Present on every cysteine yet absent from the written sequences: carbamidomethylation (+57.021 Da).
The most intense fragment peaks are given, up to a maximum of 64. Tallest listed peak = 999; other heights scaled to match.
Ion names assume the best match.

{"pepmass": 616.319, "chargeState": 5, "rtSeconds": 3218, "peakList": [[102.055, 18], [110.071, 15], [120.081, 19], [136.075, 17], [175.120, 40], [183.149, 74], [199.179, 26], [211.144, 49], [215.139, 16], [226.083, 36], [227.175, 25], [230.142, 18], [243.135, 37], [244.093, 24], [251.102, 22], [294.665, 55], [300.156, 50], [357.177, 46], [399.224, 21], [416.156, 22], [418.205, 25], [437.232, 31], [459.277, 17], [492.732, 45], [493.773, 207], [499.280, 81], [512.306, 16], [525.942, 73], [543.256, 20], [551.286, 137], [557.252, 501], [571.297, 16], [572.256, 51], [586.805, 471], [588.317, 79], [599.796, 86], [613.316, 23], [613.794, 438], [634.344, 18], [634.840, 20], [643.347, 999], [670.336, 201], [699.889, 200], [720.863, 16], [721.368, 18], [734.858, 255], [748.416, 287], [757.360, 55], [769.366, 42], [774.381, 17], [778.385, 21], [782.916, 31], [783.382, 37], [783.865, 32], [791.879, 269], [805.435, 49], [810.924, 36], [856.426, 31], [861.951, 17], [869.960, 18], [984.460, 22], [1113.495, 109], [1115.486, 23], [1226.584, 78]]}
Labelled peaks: 175.12 y1 +R, 459.28 y3 +QR, 230.14 y3²⁺, 588.32 y4 +E, 294.67 y4²⁺, 774.38 y6 +AD, 437.23 y7²⁺ +V, 493.77 y8²⁺ +L, 551.29 y9²⁺ +D, 586.81 y10²⁺ +A, 643.35 y11²⁺ +I, 699.89 y12²⁺ +L, 748.42 y13²⁺ +P, 499.28 y13³⁺, 805.44 y14²⁺ +N, 869.96 y15²⁺ +E, 416.16 b3 +DYH, 572.26 b4 +R, 984.46 b8, 492.73 b8²⁺, 1113.50 b9 +E, 557.25 b9²⁺, 1226.58 b10 +I, 613.79 b10²⁺, 670.34 b11²⁺ +L, 734.86 b12²⁺ +E, 791.88 b13²⁺ +N, 571.30 y4-NH3, 757.36 y6-NH3, 856.43 y7-NH3, 634.34 y11-H2O²⁺, 634.84 y11-NH3²⁺, 251.10 a2, 183.15 internal-PL-CO, 199.18 internal-IL-CO, 211.14 internal-PL, 215.14 internal-EI-CO, 226.08 internal-EN-H2O, 227.18 internal-IL, 243.14 internal-EI, 244.09 internal-EN, 300.16 internal-IAD, 357.18 internal-LEN, 399.22 internal-ADLV, 102.06 immonium E, 110.07 immonium H, 136.08 immonium Y
Proposed sequence: DYHRPSVEEILENPLIADLVADEQRR
Probability correct: 99%
Molecular formula: C133H213N39O45; Neutral mass: 3076.559 Da; Stretches of unproven order: D1-H3, P5-E8, A21-D22, Q24-R25

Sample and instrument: Recorded for this sample: run type: standard. MS2 fragmentation method: HCD. The sample consists of synthetic peptides.